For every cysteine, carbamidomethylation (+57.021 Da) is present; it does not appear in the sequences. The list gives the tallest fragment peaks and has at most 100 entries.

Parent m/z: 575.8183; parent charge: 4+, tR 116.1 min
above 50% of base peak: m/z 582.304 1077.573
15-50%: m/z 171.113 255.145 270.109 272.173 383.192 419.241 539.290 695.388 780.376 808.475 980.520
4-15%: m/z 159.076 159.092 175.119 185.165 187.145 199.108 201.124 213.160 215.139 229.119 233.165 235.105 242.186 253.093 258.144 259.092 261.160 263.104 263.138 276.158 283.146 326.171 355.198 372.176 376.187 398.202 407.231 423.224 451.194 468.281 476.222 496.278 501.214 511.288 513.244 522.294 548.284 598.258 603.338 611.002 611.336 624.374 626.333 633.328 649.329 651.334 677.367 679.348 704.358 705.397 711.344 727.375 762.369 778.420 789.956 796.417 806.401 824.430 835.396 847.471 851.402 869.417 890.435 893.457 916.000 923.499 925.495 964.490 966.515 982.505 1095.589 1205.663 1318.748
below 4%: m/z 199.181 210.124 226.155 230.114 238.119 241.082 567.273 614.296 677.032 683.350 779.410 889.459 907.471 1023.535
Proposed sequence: IGTPTHDFLLKPGDLLYFPR (99%)
Mods: none | Elemental formula: C110H166N26O28 | Precursor error: +3.3 ppm | Matched intensity: 67% | Protein: Ribosomal oxygenase 2 (Riox2, Q8CD15) | Protein positions: 217-236 | Taxon: Mus musculus | Measured neutral mass: 2299.244 Da | Order not shown by the fragments: I1-G2, T3-P4
Fragment annotation: y9 at 1077.573, y4 at 582.304, y2 at 272.173, int PGD at 270.109, y3 at 419.241, y5 at 695.388, y6 at 808.475, b2 at 171.113, y9^2+ at 539.290, y8 at 980.520, y2-17 at 255.145, int PGDL at 383.192, y1 at 175.119, int PTHDFL at 711.344, b9-18 at 964.490, b9 at 982.505, b8-18 at 851.402, y15^3+ 13C at 611.336, int DFL at 376.187, int PTHD at 451.194, int PGDLL at 496.278, int LK at 242.186, y10^2+ at 603.338, y10 at 1205.663, y7 at 923.499, b8 at 869.417, int HD at 253.093, y15^3+ at 611.002, int DF at 263.104, int FL-28 at 233.165, int HDFL at 513.244, y16^2+ at 966.515, b18^3+ 13C at 677.367, int GT at 159.076, int TP at 199.108, y14^2+ at 847.471, int FL at 261.160, y11 at 1318.748, y4-17^2+ at 283.146, y15^2+ at 916.000, b10 at 1095.589, y13^2+ at 789.956, int DL-28 at 201.124, int DL at 229.119, int KPGD at 398.202, b18^3+ at 677.032, y3^2+ at 210.124, int KP at 226.155

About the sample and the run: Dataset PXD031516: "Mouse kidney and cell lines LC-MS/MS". The sample was taken from Mus musculus. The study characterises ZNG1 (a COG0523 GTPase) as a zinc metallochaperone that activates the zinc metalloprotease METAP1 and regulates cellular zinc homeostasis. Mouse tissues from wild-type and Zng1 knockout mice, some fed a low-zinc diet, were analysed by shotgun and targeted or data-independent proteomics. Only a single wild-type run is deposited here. Experimental condition: genotype: wild type. The digest was prepared with trypsin. Peptide fragmentation: HCD.